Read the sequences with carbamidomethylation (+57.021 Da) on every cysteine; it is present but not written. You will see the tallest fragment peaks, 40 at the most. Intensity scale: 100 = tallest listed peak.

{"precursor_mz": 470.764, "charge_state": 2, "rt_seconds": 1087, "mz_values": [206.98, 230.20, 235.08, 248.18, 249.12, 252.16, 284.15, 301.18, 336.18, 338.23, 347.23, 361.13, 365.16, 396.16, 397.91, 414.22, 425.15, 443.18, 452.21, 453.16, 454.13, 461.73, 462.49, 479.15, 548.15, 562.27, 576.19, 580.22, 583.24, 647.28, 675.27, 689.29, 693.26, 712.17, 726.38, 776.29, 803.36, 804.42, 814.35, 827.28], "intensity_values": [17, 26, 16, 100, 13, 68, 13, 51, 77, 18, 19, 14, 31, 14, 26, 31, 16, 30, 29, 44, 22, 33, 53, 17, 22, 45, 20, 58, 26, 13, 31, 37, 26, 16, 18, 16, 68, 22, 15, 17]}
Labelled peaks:
- 248.18: y2 +TK
- 361.13: y3 +I
- 576.19: y5 +NT
- 689.29: y6 +I
- 803.36: y7 +N
- 252.16: b2 +HN
- 365.16: b3 +I
- 479.15: b4 +N
- 580.22: b5 +T
- 693.26: b6 +I
- 235.08: b2-NH3
- 562.27: b5-H2O
- 675.27: b6-H2O
- 776.29: b7-H2O
- 347.23: b3-H2O or b6 2+
- 461.73: precursor-H2O 2+
- 804.42: y7 isotope
Peptide matches: {"HNINTITK": "99%"}
Monoisotopic mass: 939.5138 Da
Cleavages seen: 6 of 7
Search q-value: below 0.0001
Protein's organism: Bacillus subtilis
Measured neutral mass: 939.513 Da
Residues the ladder does not order: T7-K8

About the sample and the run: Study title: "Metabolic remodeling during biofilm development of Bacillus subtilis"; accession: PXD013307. Sample: Bacillus subtilis subsp. subtilis NCIB 3610 = ATCC 6051 = DSM 10. Cell pellets lysed in 6 M guanidine HCl with heating, methanol precipitation, reduction/alkylation (TCEP/CAA) in urea, overnight trypsin digestion, Strata-X desalting; peptides analysed by nanoLC-MS/MS on Orbitrap instruments. Sample conditions: strain: NCIB 3610; material: pellicle biofilm cells; time: 28 h. The digestion used trypsin. Fragment ions were generated by HCD. Fragment masses are of low resolution, good to about 0.5 m/z.